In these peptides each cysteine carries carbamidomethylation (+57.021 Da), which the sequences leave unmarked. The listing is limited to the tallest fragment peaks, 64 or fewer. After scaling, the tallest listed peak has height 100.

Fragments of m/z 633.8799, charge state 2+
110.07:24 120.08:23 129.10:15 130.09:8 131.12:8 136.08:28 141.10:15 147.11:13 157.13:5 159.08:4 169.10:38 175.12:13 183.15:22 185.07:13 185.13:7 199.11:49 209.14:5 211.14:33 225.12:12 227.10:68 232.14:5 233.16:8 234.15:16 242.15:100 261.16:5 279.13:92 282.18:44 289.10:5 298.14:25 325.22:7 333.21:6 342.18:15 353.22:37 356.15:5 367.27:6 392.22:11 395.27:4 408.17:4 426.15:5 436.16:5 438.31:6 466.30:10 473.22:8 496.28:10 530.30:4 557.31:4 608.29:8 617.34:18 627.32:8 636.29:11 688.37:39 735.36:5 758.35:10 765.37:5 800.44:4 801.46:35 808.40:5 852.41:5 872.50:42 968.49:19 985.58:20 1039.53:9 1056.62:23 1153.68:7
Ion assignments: 175.12 (y1 +R), 530.30 (y5), 617.34 (y6 +S), 688.37 (y7 +A), 801.46 (y8 +I), 872.50 (y9 +A), 985.58 (y10 +L), 1056.62 (y11 +A), 1153.68 (y12 +P), 211.14 (b2 +IP), 282.18 (b3 +A), 395.27 (b4 +L), 466.30 (b5 +A), 183.15 (a2), 367.27 (a4), 438.31 (a5), 353.22 (internal-PALA)
Top hit: IPALAIASAVGQR
Estimated confidence: 99%
Not ruled out: none in contention
Modifications: none
Precursor error: -0.3 ppm
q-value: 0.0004
Precursor neutral mass: 1265.745 Da

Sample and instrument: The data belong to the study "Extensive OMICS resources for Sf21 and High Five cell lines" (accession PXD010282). The study covers Spodoptera frugiperda and Trichoplusia ni. Experimental condition: strain: Sf21; material: cells; extract: tryptic peptides, high pH reversed-phase prefractionated; method: MaxQuant Andromeda peak list, HCD FTMS. The proteins were cleaved with trypsin. Charge deconvolution was applied to those fragments whose charge was readable.